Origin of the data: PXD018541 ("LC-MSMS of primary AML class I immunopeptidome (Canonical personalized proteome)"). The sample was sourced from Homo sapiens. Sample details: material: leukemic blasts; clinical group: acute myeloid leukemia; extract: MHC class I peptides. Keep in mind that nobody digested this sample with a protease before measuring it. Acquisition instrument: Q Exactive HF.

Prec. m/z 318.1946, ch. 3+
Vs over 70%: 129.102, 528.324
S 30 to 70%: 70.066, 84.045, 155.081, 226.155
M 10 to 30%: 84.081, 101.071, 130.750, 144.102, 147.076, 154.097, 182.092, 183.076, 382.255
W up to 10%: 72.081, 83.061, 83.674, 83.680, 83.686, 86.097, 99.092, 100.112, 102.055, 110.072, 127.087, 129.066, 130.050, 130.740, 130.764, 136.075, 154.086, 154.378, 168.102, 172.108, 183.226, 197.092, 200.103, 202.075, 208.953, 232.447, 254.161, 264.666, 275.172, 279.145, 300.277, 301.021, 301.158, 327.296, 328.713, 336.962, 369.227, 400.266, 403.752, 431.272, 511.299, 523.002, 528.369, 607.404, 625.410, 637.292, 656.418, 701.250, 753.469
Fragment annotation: Imm-P at 70.066; Imm-Q-17 at 84.045; Imm-K-17 at 84.081; a1 at 101.071; y1-18 at 129.066; y1-17 at 130.050; y1 at 147.076; a2 at 172.108; b2-18 at 182.092; b2-17 at 183.076; b2 at 200.103; y4^2 at 264.666; y2 at 275.172; b3-18 at 279.145; y5^2 at 328.713; internal KPR at 382.255; b7^2 at 403.752; y3 at 431.272; y4-17 at 511.299; y4 at 528.324; internal PKPRK at 607.404; y5 at 656.418; y6 at 753.469
ID: QAPKPRKQ
Estimated confidence: 99%
Molecular formula: C41H73N15O11 | Calculated mass: 951.5614 Da | Precursor mass error: +0.6 ppm | Backbone bonds with an ion: 6 of 7 | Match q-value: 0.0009 | Protein's organism: Homo sapiens | Observed mass: 951.562 Da | Residues the ladder does not order: Q1-A2